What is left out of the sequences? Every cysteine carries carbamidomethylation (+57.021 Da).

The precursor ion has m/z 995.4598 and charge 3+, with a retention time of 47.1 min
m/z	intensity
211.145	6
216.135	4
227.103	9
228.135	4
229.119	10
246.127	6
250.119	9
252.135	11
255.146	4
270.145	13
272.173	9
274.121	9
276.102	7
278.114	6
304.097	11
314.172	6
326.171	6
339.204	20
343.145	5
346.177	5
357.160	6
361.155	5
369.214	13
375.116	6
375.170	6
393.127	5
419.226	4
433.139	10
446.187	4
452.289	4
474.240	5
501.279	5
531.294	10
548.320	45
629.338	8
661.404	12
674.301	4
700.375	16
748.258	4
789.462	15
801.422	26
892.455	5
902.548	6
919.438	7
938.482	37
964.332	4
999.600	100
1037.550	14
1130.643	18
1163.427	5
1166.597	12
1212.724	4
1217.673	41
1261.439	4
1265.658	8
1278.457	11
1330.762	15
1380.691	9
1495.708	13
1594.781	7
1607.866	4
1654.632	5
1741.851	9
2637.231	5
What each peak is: 548.320 -> y4; 661.404 -> y5; 789.462 -> y6; 902.548 -> y7; 999.600 -> y8; 1130.643 -> y9; 1217.673 -> y10; 1330.762 -> y11; 1607.866 -> y13; 304.097 -> b2; 433.139 -> b3; 748.258 -> b6; 964.332 -> b8; 1163.427 -> b10; 1278.457 -> b11; 1654.632 -> b14; 531.294 -> y4-NH3; 938.482 -> y16-NH3 2+; 1261.439 -> b11-NH3; 276.102 -> a2; 211.145 -> internal PI; 250.119 -> internal NY-CO; 278.114 -> internal NY; 339.204 -> internal PIQ; 452.289 -> internal PIQI
Call: CE[Methyl]ESNNTDQADVNYLSMPIQIPYLR (0.85)
Modified residues: methylation on E2
Calculated monoisotopic mass: 2983.3692 Da
Error: -3.9 ppm
Intensity explained: 57%
Protein match: Plasmodium RESA N-terminal domain-containing protein (PF3D7_0831400, C0H4Z7)
Residues: 114-138
Species: Plasmodium falciparum
Residues whose order the peaks leave open: C1-E2, S4-N6, T7-D8, Q9-A10, N13-Y14, P22-R25

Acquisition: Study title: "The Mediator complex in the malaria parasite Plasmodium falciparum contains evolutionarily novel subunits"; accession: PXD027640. Organism of origin: Plasmodium falciparum 3D7. The sample: strain: 3D7; genotype: PfMed31 HA-tagged; treatment: bait: PfMed31-HA. enzyme=trypsin. The mass spectrometer used for acquisition was Q Exactive.